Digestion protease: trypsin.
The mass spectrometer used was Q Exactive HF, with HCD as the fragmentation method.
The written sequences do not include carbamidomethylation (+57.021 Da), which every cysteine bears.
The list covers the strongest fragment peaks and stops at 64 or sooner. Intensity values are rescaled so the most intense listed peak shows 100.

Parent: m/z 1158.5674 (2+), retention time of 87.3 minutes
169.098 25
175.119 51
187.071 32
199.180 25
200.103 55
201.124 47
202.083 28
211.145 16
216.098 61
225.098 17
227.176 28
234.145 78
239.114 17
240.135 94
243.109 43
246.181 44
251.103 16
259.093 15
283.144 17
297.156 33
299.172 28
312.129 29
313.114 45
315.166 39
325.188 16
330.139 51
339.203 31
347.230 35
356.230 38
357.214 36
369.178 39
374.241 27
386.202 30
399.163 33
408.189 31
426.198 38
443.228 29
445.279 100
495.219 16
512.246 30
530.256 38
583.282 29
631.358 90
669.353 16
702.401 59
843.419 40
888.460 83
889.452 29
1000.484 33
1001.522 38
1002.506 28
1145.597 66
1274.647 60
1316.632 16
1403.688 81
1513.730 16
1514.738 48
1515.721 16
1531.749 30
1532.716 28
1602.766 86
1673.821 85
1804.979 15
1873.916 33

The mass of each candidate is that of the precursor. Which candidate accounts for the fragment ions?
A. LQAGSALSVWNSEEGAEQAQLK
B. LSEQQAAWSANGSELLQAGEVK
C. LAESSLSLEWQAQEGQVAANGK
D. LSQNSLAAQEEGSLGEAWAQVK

Option: D; peptide: LSQNSLAAQEEGSLGEAWAQVK. Matched b and y ion counts: 1 for A, 2 for B, 1 for C and 16 for D.

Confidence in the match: 95%
Other possibilities: LSNQSLAAQEEGSLGEAWAQVK (5%)
What each peak is (first sequence): y2 (246.181) | y3 (374.241) | y4 (445.279) | y5 (631.358) | y6 (702.401) | y8 (888.460) | y11 (1145.597) | y12 (1274.647) | y13 (1403.688) | y14 (1531.749) | y15 (1602.766) | y16 (1673.821) | y18 (1873.916) | b2 (201.124) | b4 (443.228) | b5 (530.256) | y3-H2O (356.230) | y3-NH3 (357.214) | y14-H2O (1513.730) | y14-NH3 (1514.738) | b4-NH3 (426.198) | b5-H2O (512.246) | EG internal (187.071) | AQ internal (200.103) | NS internal (202.083) | SQ internal (216.098) | QN internal (243.109) | EE internal (259.093) | NSL-H2O internal (297.156) | AQV internal (299.172) | SQN-H2O internal (312.129) | NSL internal (315.166) | SQN internal (330.139) | NSLA internal (386.202)